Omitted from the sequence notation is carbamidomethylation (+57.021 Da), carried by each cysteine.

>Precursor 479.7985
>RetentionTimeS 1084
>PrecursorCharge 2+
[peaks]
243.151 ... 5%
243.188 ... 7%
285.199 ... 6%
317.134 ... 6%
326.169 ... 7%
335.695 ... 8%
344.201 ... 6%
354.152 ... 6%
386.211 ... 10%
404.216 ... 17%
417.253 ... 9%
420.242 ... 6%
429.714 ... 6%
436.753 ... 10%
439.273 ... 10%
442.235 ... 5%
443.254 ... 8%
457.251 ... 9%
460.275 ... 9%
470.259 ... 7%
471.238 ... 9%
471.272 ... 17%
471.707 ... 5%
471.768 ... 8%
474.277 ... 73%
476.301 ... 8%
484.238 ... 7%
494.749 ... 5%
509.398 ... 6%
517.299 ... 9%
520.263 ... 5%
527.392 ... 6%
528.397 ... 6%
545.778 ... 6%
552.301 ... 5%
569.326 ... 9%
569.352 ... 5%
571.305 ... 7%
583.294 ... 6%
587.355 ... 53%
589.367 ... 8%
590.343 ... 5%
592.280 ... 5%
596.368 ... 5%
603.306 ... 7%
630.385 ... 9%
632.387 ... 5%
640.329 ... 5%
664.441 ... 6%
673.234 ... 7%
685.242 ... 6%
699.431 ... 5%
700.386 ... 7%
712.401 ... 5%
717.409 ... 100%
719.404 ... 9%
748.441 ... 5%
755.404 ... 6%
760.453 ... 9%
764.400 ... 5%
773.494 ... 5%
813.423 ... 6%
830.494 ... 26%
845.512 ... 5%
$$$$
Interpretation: KISLLEQK
Match confidence: more likely than not
Could also be: KISILEQK (less likely)
The sequence fits with Ile and with Leu.
Neutral mass: 957.582 Da
Annotated peaks (top candidate): y3 at 404.216, y4 at 517.299, y5 at 630.385, y6 at 717.409, y7 at 830.494, y6-NH3 at 700.386, internal SLLE at 443.254

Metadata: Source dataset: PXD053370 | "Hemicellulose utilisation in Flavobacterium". The sample was taken from Flavobacterium sp. F52. Sample details: strain: DSM2064 (UW101); material: whole cells; medium: minimal A medium with glucose. Digestion was done with trypsin. Run on Orbitrap Fusion.